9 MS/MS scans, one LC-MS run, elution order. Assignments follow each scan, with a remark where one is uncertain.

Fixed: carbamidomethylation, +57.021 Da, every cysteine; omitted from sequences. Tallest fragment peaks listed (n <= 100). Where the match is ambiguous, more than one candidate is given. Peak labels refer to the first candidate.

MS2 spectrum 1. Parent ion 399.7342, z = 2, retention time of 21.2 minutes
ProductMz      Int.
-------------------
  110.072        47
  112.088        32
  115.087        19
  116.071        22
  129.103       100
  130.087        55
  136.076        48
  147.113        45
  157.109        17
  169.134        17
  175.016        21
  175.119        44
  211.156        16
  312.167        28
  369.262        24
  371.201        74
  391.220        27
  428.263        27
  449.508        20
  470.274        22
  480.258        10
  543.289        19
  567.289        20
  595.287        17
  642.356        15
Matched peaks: 371.201 -> b3; 175.119 -> y1; 112.088 -> Imm-R-NH3; 312.167 -> y3-NH3; 428.263 -> y4; 391.220 -> parent-NH3++; 470.274 -> b4; 543.289 -> y5; 157.109 -> y1-H2O; 642.356 -> y6
What it could be:
- RVDVPGR, near certain
Error: +3.8 ppm

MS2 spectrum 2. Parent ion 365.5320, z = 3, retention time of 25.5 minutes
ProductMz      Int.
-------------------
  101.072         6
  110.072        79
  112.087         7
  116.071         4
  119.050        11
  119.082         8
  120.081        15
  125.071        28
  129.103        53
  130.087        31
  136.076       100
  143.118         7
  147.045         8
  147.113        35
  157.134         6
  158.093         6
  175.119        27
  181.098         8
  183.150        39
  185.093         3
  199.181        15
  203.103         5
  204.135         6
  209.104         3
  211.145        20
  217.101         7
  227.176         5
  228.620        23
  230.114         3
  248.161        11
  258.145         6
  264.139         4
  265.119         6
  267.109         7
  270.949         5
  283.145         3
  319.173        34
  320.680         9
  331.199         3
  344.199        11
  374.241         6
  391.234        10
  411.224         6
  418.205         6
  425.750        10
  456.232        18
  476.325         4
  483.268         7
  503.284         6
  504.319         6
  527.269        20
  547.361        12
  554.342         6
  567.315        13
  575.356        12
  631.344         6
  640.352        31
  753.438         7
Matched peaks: 110.072 -> Imm-H; 319.173 -> y3; 640.352 -> y6; 175.119 -> y1; 228.620 -> y4++; 527.269 -> y5; 456.232 -> y4; 575.356 -> b6-CH4SO; 344.199 -> parent-CH4SO+++; 391.234 -> b4-CH4SO; 425.750 -> y8++; 320.680 -> y6++; 181.098 -> b2-CH4SO; 217.101 -> a2; 112.087 -> Imm-R-NH3; 753.438 -> y7; 158.093 -> y1-NH3; 504.319 -> b5-CH4SO; 264.139 -> y5++
What it could be:
- M[+15.9949]PPIIAHGSR, near certain
Error: +3.6 ppm

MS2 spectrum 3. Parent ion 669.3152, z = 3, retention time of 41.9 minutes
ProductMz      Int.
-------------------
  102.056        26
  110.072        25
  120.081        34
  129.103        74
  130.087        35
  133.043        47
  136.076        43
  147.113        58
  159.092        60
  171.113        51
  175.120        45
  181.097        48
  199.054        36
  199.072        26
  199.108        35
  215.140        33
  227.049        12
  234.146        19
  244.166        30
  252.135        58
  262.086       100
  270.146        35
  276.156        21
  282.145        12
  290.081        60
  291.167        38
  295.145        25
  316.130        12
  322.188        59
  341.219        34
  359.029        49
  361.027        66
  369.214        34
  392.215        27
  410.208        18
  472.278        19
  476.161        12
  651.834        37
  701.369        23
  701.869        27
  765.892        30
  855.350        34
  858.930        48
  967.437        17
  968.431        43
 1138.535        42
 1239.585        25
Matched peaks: 262.086 -> a2; 129.103 -> y1-H2O; 159.092 -> Imm-W; 290.081 -> b2; 147.113 -> y1; 858.930 -> y15++; 133.043 -> a1; 291.167 -> y3; 651.834 -> y12++; 130.087 -> y1-NH3; 765.892 -> y14++; 392.215 -> y4; 701.869 -> y13++ isotope; 102.056 -> Imm-E; 701.369 -> y13++; 234.146 -> y2; 476.161 -> b3
What it could be:
- CEWEVPRGCQQALTGSK, near certain
Error: +4.6 ppm

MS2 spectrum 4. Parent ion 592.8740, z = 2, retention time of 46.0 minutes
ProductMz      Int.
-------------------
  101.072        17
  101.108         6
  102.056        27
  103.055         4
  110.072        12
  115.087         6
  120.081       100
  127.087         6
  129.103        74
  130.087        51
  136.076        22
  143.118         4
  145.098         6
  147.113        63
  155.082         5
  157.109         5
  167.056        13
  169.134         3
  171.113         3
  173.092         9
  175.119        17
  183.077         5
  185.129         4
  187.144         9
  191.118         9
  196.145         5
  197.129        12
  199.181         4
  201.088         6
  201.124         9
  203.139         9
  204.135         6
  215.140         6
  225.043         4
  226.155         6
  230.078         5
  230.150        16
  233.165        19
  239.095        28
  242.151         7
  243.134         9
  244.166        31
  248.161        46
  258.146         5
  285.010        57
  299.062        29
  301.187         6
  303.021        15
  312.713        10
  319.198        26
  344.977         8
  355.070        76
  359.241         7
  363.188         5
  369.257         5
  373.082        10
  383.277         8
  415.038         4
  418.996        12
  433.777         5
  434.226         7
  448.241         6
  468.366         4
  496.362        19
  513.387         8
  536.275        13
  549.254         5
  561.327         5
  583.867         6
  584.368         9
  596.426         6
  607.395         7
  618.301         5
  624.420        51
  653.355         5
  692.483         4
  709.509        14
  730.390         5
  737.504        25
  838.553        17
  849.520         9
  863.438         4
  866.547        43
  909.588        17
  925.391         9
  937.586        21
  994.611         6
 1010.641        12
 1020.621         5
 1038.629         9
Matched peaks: 129.103 -> y1-H2O; 147.113 -> y1; 624.420 -> b5; 130.087 -> y1-NH3; 248.161 -> y2; 866.547 -> b7; 102.056 -> Imm-E; 319.198 -> y3; 737.504 -> b6; 937.586 -> b8; 496.362 -> b4; 909.588 -> a8; 838.553 -> a7; 101.072 -> Imm-Q; 230.150 -> y2-H2O; 709.509 -> a6; 1010.641 -> a9; 312.713 -> b5++; 849.520 -> b7-NH3; 1038.629 -> b9; 383.277 -> b3; 607.395 -> b5-NH3; 448.241 -> y4; 596.426 -> a5; 301.187 -> y3-H2O; 583.867 -> parent-H2O++; 101.108 -> Imm-K; 369.257 -> b6++; 561.327 -> y5; 1020.621 -> b9-H2O; 433.777 -> b7++; 468.366 -> a4
What it could be:
- RLLLQLEATK, near certain
Error: +3.9 ppm

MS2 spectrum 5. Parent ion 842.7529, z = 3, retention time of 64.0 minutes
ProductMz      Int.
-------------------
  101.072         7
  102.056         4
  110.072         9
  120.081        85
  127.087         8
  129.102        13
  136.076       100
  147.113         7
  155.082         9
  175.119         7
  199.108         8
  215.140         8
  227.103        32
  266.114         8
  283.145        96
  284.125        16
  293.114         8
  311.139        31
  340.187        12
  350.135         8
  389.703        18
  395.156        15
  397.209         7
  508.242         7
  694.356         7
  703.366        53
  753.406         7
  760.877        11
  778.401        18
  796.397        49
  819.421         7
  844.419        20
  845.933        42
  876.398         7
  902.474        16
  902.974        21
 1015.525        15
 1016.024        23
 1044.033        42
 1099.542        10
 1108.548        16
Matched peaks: 136.076 -> Imm-Y; 283.145 -> a2; 120.081 -> Imm-F; 703.366 -> y13++; 796.397 -> y15++; 845.933 -> y16++; 1044.033 -> y20++; 227.103 -> int. PE; 311.139 -> b2; 1016.024 -> y19++ isotope; 902.974 -> y17++ isotope; 389.703 -> y7++; 778.401 -> y7; 902.474 -> y17++; 284.125 -> int. EGP; 1108.548 -> y21++; 1015.525 -> y19++; 340.187 -> int. PEL; 760.877 -> y14++; 1099.542 -> y21-H2O++; 155.082 -> int. GP; 199.108 -> int. PE-CO; 266.114 -> int. EGP-H2O; 293.114 -> int. YE; 127.087 -> int. GP-CO; 350.135 -> int. YEG; 876.398 -> y8-NH3; 694.356 -> y13-H2O++; 397.209 -> int. GPEL; 175.119 -> y1; 102.056 -> Imm-E
What it could be:
- FYEGPELVADSNVVLDTTMRGGR, very likely
Error: +5.9 ppm

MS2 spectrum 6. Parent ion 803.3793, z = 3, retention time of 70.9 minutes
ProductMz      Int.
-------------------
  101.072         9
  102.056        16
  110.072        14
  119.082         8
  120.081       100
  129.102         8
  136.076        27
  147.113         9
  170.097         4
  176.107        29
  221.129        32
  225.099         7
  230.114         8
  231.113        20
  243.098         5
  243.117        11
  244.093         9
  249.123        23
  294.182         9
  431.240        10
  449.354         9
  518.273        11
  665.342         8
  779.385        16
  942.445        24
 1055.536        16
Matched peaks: 120.081 -> Imm-F; 221.129 -> a2; 136.076 -> Imm-Y; 942.445 -> y7; 249.123 -> b2; 231.113 -> b2-H2O; 102.056 -> Imm-E; 779.385 -> y6; 1055.536 -> y8; 110.072 -> Imm-H; 518.273 -> y4; 431.240 -> y3; 147.113 -> y1; 101.072 -> Imm-Q; 294.182 -> y2; 244.093 -> int. NE; 230.114 -> int. TQ; 129.102 -> y1-H2O; 665.342 -> y5; 225.099 -> int. SH
What it could be:
- FTFTQNEADADILYNFSHFK, very likely
Error: +1.7 ppm

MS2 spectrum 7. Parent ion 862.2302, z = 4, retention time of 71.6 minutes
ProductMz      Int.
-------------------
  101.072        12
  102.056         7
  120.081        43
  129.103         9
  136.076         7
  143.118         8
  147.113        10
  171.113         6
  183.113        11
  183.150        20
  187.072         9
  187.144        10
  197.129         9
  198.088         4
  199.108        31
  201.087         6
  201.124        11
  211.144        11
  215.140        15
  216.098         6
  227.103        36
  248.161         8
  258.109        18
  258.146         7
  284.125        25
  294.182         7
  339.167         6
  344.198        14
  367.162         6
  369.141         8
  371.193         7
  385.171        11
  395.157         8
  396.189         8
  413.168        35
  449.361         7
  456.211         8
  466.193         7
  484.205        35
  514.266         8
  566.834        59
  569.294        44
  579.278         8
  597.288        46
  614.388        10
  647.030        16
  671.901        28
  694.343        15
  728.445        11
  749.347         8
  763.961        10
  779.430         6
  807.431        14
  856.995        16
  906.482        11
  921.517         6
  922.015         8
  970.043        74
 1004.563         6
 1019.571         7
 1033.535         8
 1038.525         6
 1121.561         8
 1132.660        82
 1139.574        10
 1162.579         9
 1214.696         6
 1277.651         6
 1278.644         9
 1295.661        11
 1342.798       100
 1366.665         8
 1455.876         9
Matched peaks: 1342.798 -> y13; 1132.660 -> y11; 970.043 -> y19++; 566.834 -> y11++; 597.288 -> int. PEGEAL; 120.081 -> Imm-F; 227.103 -> int. PE; 484.205 -> int. PEGEA; 413.168 -> int. PEGE; 199.108 -> int. PE-CO; 671.901 -> y13++; 284.125 -> int. PEG; 183.150 -> int. LP-CO; 258.109 -> int. GEA; 856.995 -> y17++; 647.030 -> y19+++; 215.140 -> b2; 344.198 -> b3-H2O; 211.144 -> int. LP; 728.445 -> y14++; 1295.661 -> b12; 201.124 -> int. TV; 183.113 -> int. TV-H2O; 187.144 -> a2; 1139.574 -> b10; 147.113 -> y1; 763.961 -> y15++; 614.388 -> y6; 187.072 -> int. EG; 1455.876 -> y14; 197.129 -> b2-H2O; 129.103 -> y1-H2O; 1278.644 -> b12-NH3; 396.189 -> int. TFF; 922.015 -> y18++ isotope; 1121.561 -> b10-H2O; 143.118 -> int. GL-CO; 248.161 -> y2; 1019.571 -> y20++; 102.056 -> Imm-E; 371.193 -> int. GEAL; 258.146 -> int. TVG; 171.113 -> int. GL; 216.098 -> int. NT; 1277.651 -> b12-H2O; 1038.525 -> b9; 921.517 -> y18++; 201.087 -> int. EA; 198.088 -> int. NT-H2O
What it could be:
- LTFFNSTLNTVGLVPEGEALPIPGAHRPGLVTK, very likely
Error: +4.3 ppm

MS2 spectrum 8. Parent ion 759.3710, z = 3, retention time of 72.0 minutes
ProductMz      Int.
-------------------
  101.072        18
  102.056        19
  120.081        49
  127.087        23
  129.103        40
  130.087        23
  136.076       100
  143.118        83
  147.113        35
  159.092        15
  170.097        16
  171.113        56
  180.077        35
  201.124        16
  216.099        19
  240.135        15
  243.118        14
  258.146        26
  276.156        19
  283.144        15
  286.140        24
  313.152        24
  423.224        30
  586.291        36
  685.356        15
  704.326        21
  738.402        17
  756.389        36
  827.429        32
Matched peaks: 136.076 -> Imm-Y; 143.118 -> a2; 171.113 -> b2; 120.081 -> Imm-F; 129.103 -> y1-H2O; 756.389 -> y6; 586.291 -> y4; 147.113 -> y1; 827.429 -> y7; 423.224 -> y3; 258.146 -> a3; 286.140 -> b3; 313.152 -> int. PTN; 130.087 -> y1-NH3; 102.056 -> Imm-E; 276.156 -> y2; 216.099 -> int. TN; 101.072 -> Imm-Q; 685.356 -> y5
What it could be:
- GLDPTNMTYLTNQAAVYFEK, very likely
Error: +3.5 ppm

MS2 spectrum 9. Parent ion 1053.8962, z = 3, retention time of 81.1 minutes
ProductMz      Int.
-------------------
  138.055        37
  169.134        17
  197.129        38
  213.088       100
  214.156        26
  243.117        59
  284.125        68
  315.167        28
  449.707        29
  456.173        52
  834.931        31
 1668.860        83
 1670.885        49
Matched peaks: 1668.860 -> y16; 284.125 -> int. PDA; 456.173 -> b5; 197.129 -> y3++; 834.931 -> y16++; 315.167 -> int. TNV
What it could be:
- GDPDAPVLTNVLLSVPEGGEGILSADHLFVK, toss-up

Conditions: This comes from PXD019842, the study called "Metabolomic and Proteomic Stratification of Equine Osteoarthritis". The sample was obtained from Equus caballus. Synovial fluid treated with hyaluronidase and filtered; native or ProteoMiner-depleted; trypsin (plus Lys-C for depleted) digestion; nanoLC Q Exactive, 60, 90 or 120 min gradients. The sample: material: synovial fluid; extract: ProteoMiner depleted. The digest was prepared with trypsin. Instrument = Q Exactive.